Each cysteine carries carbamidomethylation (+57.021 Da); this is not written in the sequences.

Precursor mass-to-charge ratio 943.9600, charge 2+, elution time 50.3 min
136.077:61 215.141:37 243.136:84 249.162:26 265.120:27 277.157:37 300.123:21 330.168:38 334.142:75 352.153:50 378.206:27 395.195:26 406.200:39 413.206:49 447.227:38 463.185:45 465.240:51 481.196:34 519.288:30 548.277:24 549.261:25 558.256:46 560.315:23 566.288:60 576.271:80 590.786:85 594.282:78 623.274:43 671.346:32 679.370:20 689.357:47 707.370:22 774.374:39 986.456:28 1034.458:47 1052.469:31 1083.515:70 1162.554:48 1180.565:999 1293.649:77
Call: LESTYIPPSYISEMEK
How sure: 0.90
Modified residues: none | Formula: C85H131N17O29S | Precursor mass error: +1.9 ppm | Protein match: Nuclear pore membrane glycoprotein 210 (NUP210, Q8TEM1) | Protein positions: 183-198 | Protein's organism: Homo sapiens | Order not fixed by the main ion series: L1-E2, T4-Y5, S9-I11, S12-K16
Peak identities: 1180.565 -> y(10), 590.786 -> y(10)(2+), 243.136 -> b(2), 576.271 -> b(5)-H2O, 594.282 -> b(5), 1293.649 -> y(11), 334.142 -> internal STY-H2O, 1083.515 -> y(9), 136.077 -> Imm-Y, 566.288 -> a(5), 465.240 -> internal STYI, 352.153 -> internal STY, 413.206 -> b(4)-H2O, 1162.554 -> y(10)-H2O, 689.357 -> b(6)-H2O, 623.274 -> y(5), 330.168 -> b(3), 277.157 -> internal YI, 215.141 -> a(2), 481.196 -> internal ESTY, 986.456 -> y(8), 378.206 -> internal TYI, 265.120 -> internal TY, 249.162 -> internal YI-CO, 548.277 -> internal PSYIS, 707.370 -> b(6), 679.370 -> a(6)

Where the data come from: organism=Homo sapiens. Fragmentation by HCD.